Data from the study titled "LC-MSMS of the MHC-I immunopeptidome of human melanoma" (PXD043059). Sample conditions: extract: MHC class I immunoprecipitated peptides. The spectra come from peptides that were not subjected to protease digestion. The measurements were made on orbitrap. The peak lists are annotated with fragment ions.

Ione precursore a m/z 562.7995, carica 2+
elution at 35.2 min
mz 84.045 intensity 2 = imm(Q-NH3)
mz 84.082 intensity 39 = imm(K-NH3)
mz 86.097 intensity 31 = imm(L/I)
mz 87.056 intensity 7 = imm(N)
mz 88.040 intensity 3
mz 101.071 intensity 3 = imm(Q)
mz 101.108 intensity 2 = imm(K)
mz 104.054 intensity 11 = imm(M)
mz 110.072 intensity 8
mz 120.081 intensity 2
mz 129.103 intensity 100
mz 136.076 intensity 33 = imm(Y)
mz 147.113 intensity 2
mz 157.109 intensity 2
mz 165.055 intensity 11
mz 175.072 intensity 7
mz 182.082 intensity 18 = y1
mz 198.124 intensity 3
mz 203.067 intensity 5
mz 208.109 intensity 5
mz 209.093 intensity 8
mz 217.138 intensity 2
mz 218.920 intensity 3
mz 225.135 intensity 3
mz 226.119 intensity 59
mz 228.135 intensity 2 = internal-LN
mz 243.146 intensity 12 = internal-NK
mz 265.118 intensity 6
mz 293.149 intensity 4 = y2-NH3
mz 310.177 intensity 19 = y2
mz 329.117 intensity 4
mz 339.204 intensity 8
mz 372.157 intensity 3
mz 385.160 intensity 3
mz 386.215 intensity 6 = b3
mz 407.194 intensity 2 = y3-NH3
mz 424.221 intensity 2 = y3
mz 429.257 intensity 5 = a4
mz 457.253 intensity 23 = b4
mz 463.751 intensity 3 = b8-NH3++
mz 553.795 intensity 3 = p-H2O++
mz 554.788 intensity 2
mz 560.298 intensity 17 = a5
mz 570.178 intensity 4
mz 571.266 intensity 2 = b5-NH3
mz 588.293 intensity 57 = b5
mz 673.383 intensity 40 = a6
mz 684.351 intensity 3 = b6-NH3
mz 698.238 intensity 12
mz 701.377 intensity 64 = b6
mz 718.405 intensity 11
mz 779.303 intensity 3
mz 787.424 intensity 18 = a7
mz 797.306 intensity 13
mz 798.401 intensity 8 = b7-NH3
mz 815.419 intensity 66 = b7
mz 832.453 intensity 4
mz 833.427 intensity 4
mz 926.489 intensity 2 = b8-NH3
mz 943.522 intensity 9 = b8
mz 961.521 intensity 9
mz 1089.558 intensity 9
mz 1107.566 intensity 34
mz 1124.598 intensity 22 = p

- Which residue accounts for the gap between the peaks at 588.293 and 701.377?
  Spacing 113.084 -> leucine or isoleucine (L/I), residue mass 113.084.

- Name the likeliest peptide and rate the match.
  RTQAMLNKY [very high]

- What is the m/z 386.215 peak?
  mz=386.215; ion=b3; description=the first 3 residues (RTQ), charge 1+